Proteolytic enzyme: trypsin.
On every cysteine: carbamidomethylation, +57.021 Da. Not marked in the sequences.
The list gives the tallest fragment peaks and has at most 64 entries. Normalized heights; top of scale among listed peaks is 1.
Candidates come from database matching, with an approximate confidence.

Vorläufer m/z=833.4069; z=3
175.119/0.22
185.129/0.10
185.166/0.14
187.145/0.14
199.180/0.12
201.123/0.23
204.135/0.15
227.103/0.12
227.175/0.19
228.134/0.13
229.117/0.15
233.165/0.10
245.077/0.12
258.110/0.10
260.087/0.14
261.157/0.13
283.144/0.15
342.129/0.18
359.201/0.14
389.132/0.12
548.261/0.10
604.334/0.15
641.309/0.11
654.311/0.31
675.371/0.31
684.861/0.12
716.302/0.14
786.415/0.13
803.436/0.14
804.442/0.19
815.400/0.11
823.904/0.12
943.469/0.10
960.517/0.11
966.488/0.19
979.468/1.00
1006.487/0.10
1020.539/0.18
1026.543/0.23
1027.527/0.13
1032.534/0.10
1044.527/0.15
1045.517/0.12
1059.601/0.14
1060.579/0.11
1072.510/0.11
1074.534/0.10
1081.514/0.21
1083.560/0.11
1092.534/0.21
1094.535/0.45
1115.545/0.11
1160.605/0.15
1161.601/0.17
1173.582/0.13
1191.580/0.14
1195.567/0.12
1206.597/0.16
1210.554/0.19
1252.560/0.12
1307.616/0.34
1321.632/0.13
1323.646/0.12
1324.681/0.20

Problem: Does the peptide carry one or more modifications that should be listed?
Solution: No modification to report.

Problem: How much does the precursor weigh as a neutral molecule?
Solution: (m/z − 1.00728) × 3 = 2497.199 Da.

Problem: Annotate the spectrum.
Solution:
  204.135 y2
  260.087 b3
  342.129 int PED
  389.132 b4
  604.334 y6
  654.311 y12²⁺
  675.371 y7
  716.302 b7
  786.415 y8-NH3
  803.436 y8
  943.469 b9
  966.488 y9
  1044.527 b10
  1081.514 y10
  1173.582 b11-H2O
  1191.580 b11
  1210.554 y11
  1307.616 y12

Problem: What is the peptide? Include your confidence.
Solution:
1. SGDEVEVKVTFPEDYQATDLAGK, 0.99

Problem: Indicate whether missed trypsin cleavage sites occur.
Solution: 1; cleavage was missed after K8.

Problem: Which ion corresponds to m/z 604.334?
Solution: m/z 604.334 corresponds to y6, i.e. the last 6 residues (TDLAGK), charge 1+.

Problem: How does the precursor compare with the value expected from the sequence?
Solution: From the calculated m/z, 833.4026, an error of +5.1 ppm follows.